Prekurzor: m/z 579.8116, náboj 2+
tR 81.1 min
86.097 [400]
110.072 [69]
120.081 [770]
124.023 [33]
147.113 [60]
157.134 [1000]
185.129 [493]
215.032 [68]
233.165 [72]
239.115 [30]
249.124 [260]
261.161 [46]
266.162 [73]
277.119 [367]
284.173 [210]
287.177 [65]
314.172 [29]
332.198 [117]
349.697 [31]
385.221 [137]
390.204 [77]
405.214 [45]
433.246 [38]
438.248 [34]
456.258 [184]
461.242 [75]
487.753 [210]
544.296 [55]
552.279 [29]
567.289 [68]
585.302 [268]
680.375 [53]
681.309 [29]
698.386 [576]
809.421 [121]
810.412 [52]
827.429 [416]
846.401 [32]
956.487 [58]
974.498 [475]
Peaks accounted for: y1 +K (147.113), y2 +H (284.173), y3 +T (385.221), y4 +A (456.258), y5 +E (585.302), y6 +L (698.386), y6++ (349.697), y7 +E (827.429), y8 +F (974.498), y8++ (487.753), y9++ +L (544.296), b2 +AL (185.129), b3 +F (332.198), b4 +E (461.242), y2-H2O (266.162), y4-H2O (438.248), y5-H2O (567.289), y6-H2O (680.375), y7-H2O (809.421), y7-H2O++ (405.214), y8-H2O (956.487), a2 (157.134), a4 (433.246), int. LF-CO (233.165), int. TH (239.115), int. FE-CO (249.124), int. LF (261.161), int. FE (277.119), int. LEA (314.172), int. LFE (390.204), immonium L/I (86.097), immonium H (110.072), immonium F (120.081)
Rank 1: ALFELEATHK
Posterior probability: 0.99
Modified residues: none
Calculated monoisotopic mass: 1157.6081 Da
Error: +0.5 ppm
Explained intensity: 96%
Backbone bonds with an ion: 9 of 9
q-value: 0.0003

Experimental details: Organisms in this study: Leishmania tarentolae and Trypanosoma cruzi strain CL Brener. Proteins were proteolysed with trypsin. Instrument for these spectra: Q Exactive.